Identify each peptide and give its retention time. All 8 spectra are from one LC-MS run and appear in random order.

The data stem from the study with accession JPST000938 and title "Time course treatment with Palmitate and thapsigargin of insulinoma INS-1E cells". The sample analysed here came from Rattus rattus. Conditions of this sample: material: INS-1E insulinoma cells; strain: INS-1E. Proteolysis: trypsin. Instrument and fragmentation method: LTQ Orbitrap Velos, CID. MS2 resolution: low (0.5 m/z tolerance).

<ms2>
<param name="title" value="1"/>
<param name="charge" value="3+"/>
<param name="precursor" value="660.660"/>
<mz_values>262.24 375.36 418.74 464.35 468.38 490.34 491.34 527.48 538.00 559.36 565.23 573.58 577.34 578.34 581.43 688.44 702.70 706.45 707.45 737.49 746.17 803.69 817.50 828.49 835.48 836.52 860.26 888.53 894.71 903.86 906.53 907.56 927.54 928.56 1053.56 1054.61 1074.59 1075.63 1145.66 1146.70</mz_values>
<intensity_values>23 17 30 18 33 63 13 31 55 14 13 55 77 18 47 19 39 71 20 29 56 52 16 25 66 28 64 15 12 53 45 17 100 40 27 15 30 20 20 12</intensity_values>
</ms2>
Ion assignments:
| m/z | ion |
|---|---|
| 262.24 | y2 +SR |
| 375.36 | y3 +L |
| 490.34 | y4 +D |
| 577.34 | y5 +S |
| 706.45 | y6 +E |
| 835.48 | y7 +E |
| 906.53 | y8 +A |
| 1053.56 | y9 +F |
| 527.48 | y9++ |
| 468.38 | b1 +[iTRAQ8plex]-Y |
| 581.43 | b2 +I |
| 828.49 | b4 +SC[Carbamidomethyl] |
| 927.54 | b5 +V |
| 464.35 | b5++ |
| 1074.59 | b6 +F |
| 1145.66 | b7 +A |
| 573.58 | b7++ |
| 702.70 | b9++ +EE |
| 746.17 | b10++ +S |
| 803.69 | b11++ +D |
| 860.26 | b12++ +L |
| 903.86 | b13++ +S |
| 559.36 | y5-H2O |
| 688.44 | y6-H2O |
| 888.53 | y8-H2O |
| 894.71 | b13-H2O++ |
| 491.34 | y4 M+1 |
| 578.34 | y5 M+1 |
| 707.45 | y6 M+1 |
| 836.52 | y7 M+1 |
| 907.56 | y8 M+1 |
| 928.56 | b5 M+1 |
| 1054.61 | y9 M+1 |
| 1075.63 | b6 M+1 |
| 1146.70 | b7 M+1 |
Possible sequences:
* [iTRAQ8plex]-YISC[Carbamidomethyl]VFAEESDLSR [99%]
tR = 57.3 min

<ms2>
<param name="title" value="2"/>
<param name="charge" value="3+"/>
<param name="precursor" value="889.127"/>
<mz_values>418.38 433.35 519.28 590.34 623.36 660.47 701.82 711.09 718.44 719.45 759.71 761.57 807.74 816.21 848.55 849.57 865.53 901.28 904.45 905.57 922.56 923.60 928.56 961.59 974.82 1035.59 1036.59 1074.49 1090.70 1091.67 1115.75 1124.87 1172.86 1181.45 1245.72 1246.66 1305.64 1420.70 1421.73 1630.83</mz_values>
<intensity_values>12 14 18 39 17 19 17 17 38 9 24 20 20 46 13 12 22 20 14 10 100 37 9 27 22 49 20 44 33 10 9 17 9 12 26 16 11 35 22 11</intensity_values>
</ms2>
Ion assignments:
| m/z | ion |
|---|---|
| 418.38 | y3 +NER |
| 519.28 | y4 +T |
| 590.34 | y5 +A |
| 718.44 | y6 +Q |
| 865.53 | y7 +F |
| 922.56 | y8 +G |
| 1035.59 | y9 +L |
| 1245.72 | y11 +PI |
| 623.36 | y11++ |
| 433.35 | b1 +[iTRAQ8plex]-Q |
| 660.47 | b3 +QV |
| 761.57 | b4 +T |
| 848.55 | b5 +S |
| 961.59 | b6 +L |
| 1090.70 | b7 +E |
| 1305.64 | b9 +TN |
| 1420.70 | b10 +D |
| 711.09 | b10++ |
| 759.71 | b11++ +P |
| 1630.83 | b12 +I |
| 816.21 | b12++ |
| 901.28 | b14++ +LG |
| 974.82 | b15++ +F |
| 1074.49 | b17++ +QA |
| 1124.87 | b18++ +T |
| 904.45 | y8-H2O |
| 1115.75 | b18-H2O++ |
| 1172.86 | b19-H2O++ |
| 719.45 | y6 M+1 |
| 905.57 | y8-H2O M+1 |
| 923.60 | y8 M+1 |
| 1036.59 | y9 M+1 |
| 1091.67 | b7 M+1 |
| 1246.66 | y11 M+1 |
| 1421.73 | b10 M+1 |
Possible sequences:
* [iTRAQ8plex]-QQVTSLETNDPILGFQATNER [99%]
tR = 53.0 min

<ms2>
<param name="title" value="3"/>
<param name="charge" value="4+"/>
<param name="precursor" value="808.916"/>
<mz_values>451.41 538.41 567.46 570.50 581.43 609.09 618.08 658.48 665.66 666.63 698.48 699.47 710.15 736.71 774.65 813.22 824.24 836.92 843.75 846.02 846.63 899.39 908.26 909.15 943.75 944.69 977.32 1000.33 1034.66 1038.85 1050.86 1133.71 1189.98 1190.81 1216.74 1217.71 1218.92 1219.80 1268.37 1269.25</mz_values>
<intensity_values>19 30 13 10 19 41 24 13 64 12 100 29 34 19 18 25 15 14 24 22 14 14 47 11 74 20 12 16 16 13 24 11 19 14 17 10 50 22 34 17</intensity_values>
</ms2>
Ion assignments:
| m/z | ion |
|---|---|
| 451.41 | y1 +K[iTRAQ8plex] |
| 538.41 | y2 +S |
| 698.48 | y3 +C[Carbamidomethyl] |
| 570.50 | y7++ |
| 736.71 | y10++ +C[Carbamidomethyl]TA |
| 843.75 | y12++ +VD |
| 908.26 | y13++ +E |
| 943.75 | y14++ +A |
| 1000.33 | y15++ +I |
| 1050.86 | y16++ +T |
| 581.43 | b2 +[iTRAQ8plex]-EF |
| 1034.66 | b7 |
| 1133.71 | b8 +V |
| 618.08 | b9++ +T |
| 710.15 | b11++ +IA |
| 774.65 | b12++ +E |
| 824.24 | b13++ +V |
| 1189.98 | b19++ |
| 1218.92 | b20++ +G |
| 1268.37 | b21++ +V |
| 1216.74 | b9-H2O |
| 1038.85 | b17-H2O++ |
| 699.47 | y3 M+1 |
| 1217.71 | b9-H2O M+1 |
Possible sequences:
* [iTRAQ8plex]-EFPGLADVTIAEVDC[Carbamidomethyl]TAERGVC[Carbamidomethyl]SK[iTRAQ8plex] [99%]
tR = 58.8 min

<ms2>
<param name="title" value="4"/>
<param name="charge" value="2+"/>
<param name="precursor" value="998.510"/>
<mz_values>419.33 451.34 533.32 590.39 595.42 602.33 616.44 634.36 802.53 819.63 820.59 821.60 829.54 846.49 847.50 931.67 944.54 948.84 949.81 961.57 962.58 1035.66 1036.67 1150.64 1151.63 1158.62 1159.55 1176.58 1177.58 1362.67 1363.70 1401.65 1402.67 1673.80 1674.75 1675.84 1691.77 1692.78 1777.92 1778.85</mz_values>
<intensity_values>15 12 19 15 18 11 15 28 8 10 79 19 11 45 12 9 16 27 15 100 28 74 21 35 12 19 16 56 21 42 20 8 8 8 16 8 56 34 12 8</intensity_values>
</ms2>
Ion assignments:
| m/z | ion |
|---|---|
| 451.34 | y1 +K[iTRAQ8plex] |
| 595.42 | y3 +GS |
| 820.59 | y5 +PQ |
| 1035.66 | y7 +SQ |
| 1150.64 | y8 +D |
| 1362.67 | y10 +PD |
| 419.33 | b1 +[iTRAQ8plex]-N |
| 533.32 | b2 +N |
| 634.36 | b3 +T |
| 846.49 | b5 +PD |
| 961.57 | b6 +D |
| 1176.58 | b8 +SQ |
| 1401.65 | b10 +PQ |
| 802.53 | y5-H2O |
| 616.44 | b3-H2O |
| 829.54 | b5-NH3 |
| 944.54 | b6-NH3 |
| 1158.62 | b8-H2O |
| 821.60 | y5 M+1 |
| 847.50 | b5 M+1 |
| 962.58 | b6 M+1 |
| 1036.67 | y7 M+1 |
| 1151.63 | y8 M+1 |
| 1177.58 | b8 M+1 |
| 1363.70 | y10 M+1 |
| 1402.67 | b10 M+1 |
Possible sequences:
* [iTRAQ8plex]-NNTPDDSQPQGSK[iTRAQ8plex] [99%]
tR = 11.4 min

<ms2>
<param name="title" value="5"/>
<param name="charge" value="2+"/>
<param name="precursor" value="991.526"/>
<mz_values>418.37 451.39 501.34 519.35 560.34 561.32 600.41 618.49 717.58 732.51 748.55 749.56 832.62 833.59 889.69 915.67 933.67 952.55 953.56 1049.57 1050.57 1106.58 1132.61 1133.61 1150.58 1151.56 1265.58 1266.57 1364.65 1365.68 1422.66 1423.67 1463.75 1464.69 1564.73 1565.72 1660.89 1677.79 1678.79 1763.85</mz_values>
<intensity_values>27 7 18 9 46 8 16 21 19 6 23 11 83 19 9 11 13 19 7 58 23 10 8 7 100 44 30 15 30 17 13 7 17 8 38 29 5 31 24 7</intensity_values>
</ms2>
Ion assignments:
| m/z | ion |
|---|---|
| 560.34 | y5 |
| 732.51 | y7 +GD |
| 952.55 | y9 +GY |
| 1049.57 | y10 +P |
| 1150.58 | y11 +T |
| 1265.58 | y12 +D |
| 1364.65 | y13 +V |
| 1463.75 | y14 +V |
| 1564.73 | y15 +T |
| 418.37 | b1 +[iTRAQ8plex]-L |
| 519.35 | b2 +T |
| 618.49 | b3 +V |
| 717.58 | b4 +V |
| 832.62 | b5 +D |
| 933.67 | b6 +T |
| 1422.66 | b11 |
| 1132.61 | y11-H2O |
| 501.34 | b2-H2O |
| 600.41 | b3-H2O |
| 915.67 | b6-H2O |
| 561.32 | y5 M+1 |
| 833.59 | b5 M+1 |
| 953.56 | y9 M+1 |
| 1050.57 | y10 M+1 |
| 1151.56 | y11 M+1 |
| 1266.57 | y12 M+1 |
| 1365.68 | y13 M+1 |
| 1423.67 | b11 M+1 |
| 1464.69 | y14 M+1 |
| 1565.72 | y15 M+1 |
Possible sequences:
* [iTRAQ8plex]-LTVVDTPGYGDAINSR [99%]
tR = 48.2 min

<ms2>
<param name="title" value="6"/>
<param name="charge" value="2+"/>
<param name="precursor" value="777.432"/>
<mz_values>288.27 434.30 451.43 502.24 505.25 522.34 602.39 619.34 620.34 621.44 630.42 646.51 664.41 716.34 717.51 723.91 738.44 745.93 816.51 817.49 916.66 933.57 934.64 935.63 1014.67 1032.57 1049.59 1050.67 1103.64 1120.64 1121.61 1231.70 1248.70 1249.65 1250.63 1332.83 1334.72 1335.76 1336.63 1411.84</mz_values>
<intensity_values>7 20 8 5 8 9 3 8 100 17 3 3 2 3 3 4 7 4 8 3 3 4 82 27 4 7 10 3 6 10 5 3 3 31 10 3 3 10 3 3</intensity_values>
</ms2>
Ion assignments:
| m/z | ion |
|---|---|
| 451.43 | y1 +K[iTRAQ8plex] |
| 522.34 | y2 +A |
| 738.44 | y4 +SE |
| 934.64 | y6 +PV |
| 1049.59 | y7 +D |
| 1120.64 | y8 +A |
| 434.30 | b1 +[iTRAQ8plex]-E |
| 505.25 | b2 +A |
| 620.34 | b3 +D |
| 816.51 | b5 +PV |
| 916.66 | y6-H2O |
| 602.39 | b3-H2O |
| 1014.67 | b7-H2O |
| 621.44 | b3 M+1 |
| 817.49 | b5 M+1 |
| 935.63 | y6 M+1 |
| 1050.67 | y7 M+1 |
| 1121.61 | y8 M+1 |
Possible sequences:
* [iTRAQ8plex]-EADPVSEAK[iTRAQ8plex] [99%]
tR = 23.8 min

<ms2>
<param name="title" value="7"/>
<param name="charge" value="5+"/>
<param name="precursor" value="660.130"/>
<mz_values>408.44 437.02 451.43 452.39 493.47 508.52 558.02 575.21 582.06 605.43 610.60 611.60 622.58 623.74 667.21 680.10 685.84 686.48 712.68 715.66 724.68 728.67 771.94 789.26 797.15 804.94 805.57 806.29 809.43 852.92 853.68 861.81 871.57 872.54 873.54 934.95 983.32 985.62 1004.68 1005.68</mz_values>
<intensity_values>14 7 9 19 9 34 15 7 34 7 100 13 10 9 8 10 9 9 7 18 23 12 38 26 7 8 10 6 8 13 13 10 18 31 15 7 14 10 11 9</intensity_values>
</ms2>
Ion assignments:
| m/z | ion |
|---|---|
| 451.43 | y1 +K[iTRAQ8plex] |
| 508.52 | y2 +G |
| 408.44 | y5++ +GHL |
| 582.06 | y8++ +FSL |
| 610.60 | y9++ +G |
| 667.21 | y10++ +L |
| 724.68 | y11++ +D |
| 789.26 | y12++ +E |
| 728.67 | y17+++ |
| 809.43 | y19+++ +IE |
| 452.39 | b1 +[iTRAQ8plex]-M[Oxidation] |
| 686.48 | b3 +SF |
| 872.54 | b5 +GE |
| 985.62 | b6 +I |
| 622.58 | b8++ +EE |
| 797.15 | b11++ +DAY |
| 983.32 | b14++ +QED |
| 873.54 | b5 M+1 |
Possible sequences:
* [iTRAQ8plex]-M[Oxidation]SFGEIEEDAYQEDLGFSLGHLGK[iTRAQ8plex] [99%]
tR = 59.0 min

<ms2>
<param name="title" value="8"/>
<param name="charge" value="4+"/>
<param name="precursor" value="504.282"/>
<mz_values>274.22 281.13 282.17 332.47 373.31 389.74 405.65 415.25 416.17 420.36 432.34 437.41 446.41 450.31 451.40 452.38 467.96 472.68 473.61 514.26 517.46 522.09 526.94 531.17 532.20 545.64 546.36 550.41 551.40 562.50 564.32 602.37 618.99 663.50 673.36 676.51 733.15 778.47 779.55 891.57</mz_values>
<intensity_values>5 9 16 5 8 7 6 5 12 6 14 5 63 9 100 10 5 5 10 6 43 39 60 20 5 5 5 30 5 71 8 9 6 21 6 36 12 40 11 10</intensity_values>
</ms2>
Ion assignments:
| m/z | ion |
|---|---|
| 451.40 | y1 +K[iTRAQ8plex] |
| 550.41 | y2 +V |
| 663.50 | y3 +L |
| 526.94 | y7++ |
| 562.50 | y8++ +A |
| 618.99 | y9++ +I |
| 420.36 | b1 +[iTRAQ8plex]-D |
| 564.32 | b3 +SG |
| 778.47 | b5 +VD |
| 891.57 | b6 +I |
| 446.41 | b6++ |
| 517.46 | b8++ +AA |
| 733.15 | b12++ |
| 676.51 | b11++ or y10++ |
| 452.38 | y1 M+1 |
| 551.40 | y2 M+1 |
| 779.55 | b5 M+1 |
Possible sequences:
* [iTRAQ8plex]-DSGVDIAAGNM[Oxidation]LVK[iTRAQ8plex] [99%]
tR = 44.0 min